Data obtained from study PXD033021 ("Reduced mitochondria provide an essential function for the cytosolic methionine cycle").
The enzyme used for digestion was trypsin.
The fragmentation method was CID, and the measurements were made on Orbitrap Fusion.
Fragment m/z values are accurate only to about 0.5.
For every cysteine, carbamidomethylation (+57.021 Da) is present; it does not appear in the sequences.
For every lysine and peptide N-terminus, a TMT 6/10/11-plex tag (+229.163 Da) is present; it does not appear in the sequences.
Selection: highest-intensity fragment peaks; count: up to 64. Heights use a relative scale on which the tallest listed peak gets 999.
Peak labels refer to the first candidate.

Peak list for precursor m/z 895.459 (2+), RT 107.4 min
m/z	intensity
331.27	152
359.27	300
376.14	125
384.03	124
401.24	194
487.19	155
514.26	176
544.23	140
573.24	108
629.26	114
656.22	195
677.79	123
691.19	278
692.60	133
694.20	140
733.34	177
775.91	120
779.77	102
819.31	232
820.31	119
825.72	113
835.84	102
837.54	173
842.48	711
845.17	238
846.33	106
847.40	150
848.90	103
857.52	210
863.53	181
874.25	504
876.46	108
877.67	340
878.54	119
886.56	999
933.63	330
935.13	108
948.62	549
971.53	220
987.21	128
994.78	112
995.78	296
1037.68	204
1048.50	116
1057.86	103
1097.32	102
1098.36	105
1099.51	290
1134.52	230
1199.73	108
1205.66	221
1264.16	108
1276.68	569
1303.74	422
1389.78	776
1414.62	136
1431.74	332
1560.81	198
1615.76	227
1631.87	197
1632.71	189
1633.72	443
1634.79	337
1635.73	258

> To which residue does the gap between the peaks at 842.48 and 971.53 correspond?
The gap is 129.05, which matches glutamate (E), residue mass 129.04.

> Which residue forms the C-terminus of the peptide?
That is arginine (R).

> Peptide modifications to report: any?
None.

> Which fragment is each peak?
401.24 (y3 +PER) | 514.26 (y4 +L) | 656.22 (y6 +AA) | 842.48 (y7 +W) | 971.53 (y8 +E) | 1099.51 (y9 +Q) | 1303.74 (y11 +GF) | 1431.74 (y12 +Q) | 359.27 (b1 +E) | 487.19 (b2 +Q) | 544.23 (b3 +G) | 691.19 (b4 +F) | 819.31 (b5 +Q) | 948.62 (b6 +E) | 1134.52 (b7 +W) | 1205.66 (b8 +A) | 1276.68 (b9 +A) | 1389.78 (b10 +L) | 1615.76 (b12 +PE) | 1414.62 (y12-NH3) | 331.27 (a1) | 886.56 (p-H2O^2) | 820.31 (b5 M+1)

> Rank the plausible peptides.
EQGFQEWAALPER
Conf.: very high

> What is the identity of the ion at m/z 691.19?
m/z: 691.19 | Ion: b4 | Description: the first 4 residues (EQGF), charge 1+